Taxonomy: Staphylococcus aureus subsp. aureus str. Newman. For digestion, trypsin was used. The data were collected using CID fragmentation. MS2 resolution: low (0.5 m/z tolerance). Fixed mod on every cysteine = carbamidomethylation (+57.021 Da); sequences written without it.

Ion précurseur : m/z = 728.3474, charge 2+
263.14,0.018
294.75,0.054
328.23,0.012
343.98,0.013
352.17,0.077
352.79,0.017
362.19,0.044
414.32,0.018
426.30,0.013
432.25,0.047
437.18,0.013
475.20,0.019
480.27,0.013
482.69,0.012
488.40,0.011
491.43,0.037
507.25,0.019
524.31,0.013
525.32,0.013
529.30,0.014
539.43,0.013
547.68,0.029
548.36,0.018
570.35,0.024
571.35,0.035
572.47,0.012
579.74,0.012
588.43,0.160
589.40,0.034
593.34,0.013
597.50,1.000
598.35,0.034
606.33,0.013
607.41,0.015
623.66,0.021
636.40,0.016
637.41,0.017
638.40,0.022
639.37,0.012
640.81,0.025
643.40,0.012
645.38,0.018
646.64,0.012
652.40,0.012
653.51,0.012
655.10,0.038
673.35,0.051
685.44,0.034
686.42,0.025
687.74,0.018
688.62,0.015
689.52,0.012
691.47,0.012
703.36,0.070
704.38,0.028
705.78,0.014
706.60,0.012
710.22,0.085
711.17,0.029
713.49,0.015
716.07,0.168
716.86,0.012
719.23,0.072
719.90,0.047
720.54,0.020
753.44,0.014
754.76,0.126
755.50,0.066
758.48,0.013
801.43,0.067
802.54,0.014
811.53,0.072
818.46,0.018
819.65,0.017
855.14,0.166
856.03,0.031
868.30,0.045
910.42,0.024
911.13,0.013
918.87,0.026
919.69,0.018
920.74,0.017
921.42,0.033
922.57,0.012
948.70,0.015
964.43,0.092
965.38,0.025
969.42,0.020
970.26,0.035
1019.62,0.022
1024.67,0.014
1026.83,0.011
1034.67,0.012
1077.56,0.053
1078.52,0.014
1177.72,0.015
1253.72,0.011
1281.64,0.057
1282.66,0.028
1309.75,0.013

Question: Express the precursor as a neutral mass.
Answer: It is 1454.680 Da, since (m/z − 1.00728) × 2 gives that value.

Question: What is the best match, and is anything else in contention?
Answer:
  FDVLYDDRQER (99%)

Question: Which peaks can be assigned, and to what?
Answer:
432.25  y3
588.43  y4
703.36  y5
352.17  y5^2+
491.43  y7^2+
597.50  y9^2+
362.19  b3
638.40  b5
868.30  b7
1281.64  b10
570.35  y4-H2O
571.35  y4-NH3
685.44  y5-H2O
801.43  y6-NH3
964.43  y7-NH3
1077.56  y8-NH3
572.47  y4-NH3 isotope
589.40  y4 isotope
639.37  b5 isotope
704.38  y5 isotope
802.54  y6-NH3 isotope
965.38  y7-NH3 isotope
1078.52  y8-NH3 isotope
1282.66  b10 isotope

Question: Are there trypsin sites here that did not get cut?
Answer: 1, located after R8.

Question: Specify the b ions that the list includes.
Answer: b3, b5, b7 and b10.